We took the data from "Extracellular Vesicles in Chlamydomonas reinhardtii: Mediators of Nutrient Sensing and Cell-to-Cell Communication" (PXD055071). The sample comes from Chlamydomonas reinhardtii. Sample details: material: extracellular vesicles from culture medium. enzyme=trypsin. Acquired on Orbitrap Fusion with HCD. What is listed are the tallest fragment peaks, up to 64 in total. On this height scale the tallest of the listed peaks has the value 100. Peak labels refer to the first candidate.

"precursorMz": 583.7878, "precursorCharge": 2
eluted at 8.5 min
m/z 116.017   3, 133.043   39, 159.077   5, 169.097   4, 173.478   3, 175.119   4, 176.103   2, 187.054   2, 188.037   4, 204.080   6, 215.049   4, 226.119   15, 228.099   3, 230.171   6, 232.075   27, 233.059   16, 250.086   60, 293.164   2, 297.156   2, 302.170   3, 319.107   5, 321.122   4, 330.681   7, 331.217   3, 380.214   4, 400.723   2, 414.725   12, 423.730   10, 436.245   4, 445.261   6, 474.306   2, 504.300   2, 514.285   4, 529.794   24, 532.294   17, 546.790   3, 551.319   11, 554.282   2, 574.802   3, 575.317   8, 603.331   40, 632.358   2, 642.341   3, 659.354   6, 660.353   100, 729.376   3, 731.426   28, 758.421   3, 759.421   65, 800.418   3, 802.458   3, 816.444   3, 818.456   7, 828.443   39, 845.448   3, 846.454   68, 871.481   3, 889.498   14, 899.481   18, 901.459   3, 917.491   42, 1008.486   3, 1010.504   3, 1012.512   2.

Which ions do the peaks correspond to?
250.086 y2 +C[Carbamidomethyl]A, 321.122 y3 +A, 331.217 b1 +[TMT6plex]-T, 445.261 b2 +N, 532.294 b3 +S, 603.331 b4 +A, 660.353 b5 +G, 759.421 b6 +V, 846.454 b7 +S, 917.491 b8 +A, 232.075 y2-H2O, 514.285 b3-H2O, 642.341 b5-H2O, 828.443 b7-H2O, 899.481 b8-H2O, 504.300 a3, 632.358 a5, 731.426 a6, 818.456 a7, 889.498 a8, 159.077 internal SA, 319.107 internal SAC[Carbamidomethyl], 133.043 immonium C(cam), 230.171 tag ion

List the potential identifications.
[TMT6plex]-TNSAGVSAC[Carbamidomethyl]A, 99%

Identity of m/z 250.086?
m/z: 250.086 | Ion: y2 | Description: the last 2 residues (CA), charge 1+

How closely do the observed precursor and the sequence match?
Referenced to the computed m/z of 583.7873, the error is +0.9 ppm.

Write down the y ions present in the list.
y2 and y3.